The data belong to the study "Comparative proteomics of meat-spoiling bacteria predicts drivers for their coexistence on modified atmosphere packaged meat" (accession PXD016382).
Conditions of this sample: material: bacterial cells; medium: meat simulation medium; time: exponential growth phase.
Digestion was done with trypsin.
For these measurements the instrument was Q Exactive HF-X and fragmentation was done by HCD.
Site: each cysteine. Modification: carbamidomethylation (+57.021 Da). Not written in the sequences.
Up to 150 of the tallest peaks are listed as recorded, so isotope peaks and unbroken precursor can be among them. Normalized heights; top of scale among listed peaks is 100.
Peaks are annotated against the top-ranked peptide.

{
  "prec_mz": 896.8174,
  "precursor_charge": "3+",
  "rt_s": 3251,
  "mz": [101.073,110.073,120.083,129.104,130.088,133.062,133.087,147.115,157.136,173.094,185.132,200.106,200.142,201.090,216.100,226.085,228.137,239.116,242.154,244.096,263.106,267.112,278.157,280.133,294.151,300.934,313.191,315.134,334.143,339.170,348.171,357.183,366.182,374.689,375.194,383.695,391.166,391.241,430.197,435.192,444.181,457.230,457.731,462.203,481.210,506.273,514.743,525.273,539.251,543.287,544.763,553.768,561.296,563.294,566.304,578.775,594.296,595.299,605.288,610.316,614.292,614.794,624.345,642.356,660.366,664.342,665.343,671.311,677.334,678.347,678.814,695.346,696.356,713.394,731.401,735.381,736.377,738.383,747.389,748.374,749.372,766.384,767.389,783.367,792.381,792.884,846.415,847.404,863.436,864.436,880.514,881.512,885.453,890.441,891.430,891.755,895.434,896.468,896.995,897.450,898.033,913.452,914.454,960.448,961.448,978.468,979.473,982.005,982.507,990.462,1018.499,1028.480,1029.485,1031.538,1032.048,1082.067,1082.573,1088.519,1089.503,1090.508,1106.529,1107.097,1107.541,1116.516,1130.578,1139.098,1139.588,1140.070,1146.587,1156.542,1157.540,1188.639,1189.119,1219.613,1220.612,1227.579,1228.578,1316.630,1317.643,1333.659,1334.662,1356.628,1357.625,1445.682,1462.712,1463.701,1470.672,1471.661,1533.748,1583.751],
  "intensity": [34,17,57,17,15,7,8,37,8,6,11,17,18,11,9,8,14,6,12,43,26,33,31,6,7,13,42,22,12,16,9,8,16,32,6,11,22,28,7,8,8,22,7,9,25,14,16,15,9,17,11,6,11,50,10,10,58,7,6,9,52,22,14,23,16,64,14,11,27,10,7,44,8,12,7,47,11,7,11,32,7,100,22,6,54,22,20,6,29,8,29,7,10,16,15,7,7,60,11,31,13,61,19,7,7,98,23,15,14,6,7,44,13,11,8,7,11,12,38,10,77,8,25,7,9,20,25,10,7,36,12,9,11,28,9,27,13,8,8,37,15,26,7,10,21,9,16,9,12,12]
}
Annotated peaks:
- y1, 147.115
- y2, 294.151
- y8, 890.441
- y9, 1018.499
- y10, 1146.587
- y17²⁺, 982.005
- y18²⁺, 1031.538
- y19²⁺, 1082.067
- y20²⁺, 1139.098
- y21²⁺, 1188.639
- b2, 185.132
- b3, 313.191
- y1-H2O, 129.104
- y1-NH3, 130.088
- y20-NH3²⁺, 1130.578
- a2, 157.136
- imm Q, 101.073
- imm F, 120.083
- y17²⁺+i, 982.507
- y18²⁺+i, 1032.048
- y19²⁺+i, 1082.573
Likeliest peptide: IAQVNTVDINDVFIKQPDLEAAM(ox)K (probable)
Elemental formula: C118H194N30O39S | Calculated monoisotopic mass: 2687.3840 Da | Error: +17.2 ppm | Matched intensity: 13% | Bonds covered: 11 of 23 | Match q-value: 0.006 | Protein's organism: Carnobacterium divergens | Neutral mass: 2687.430 Da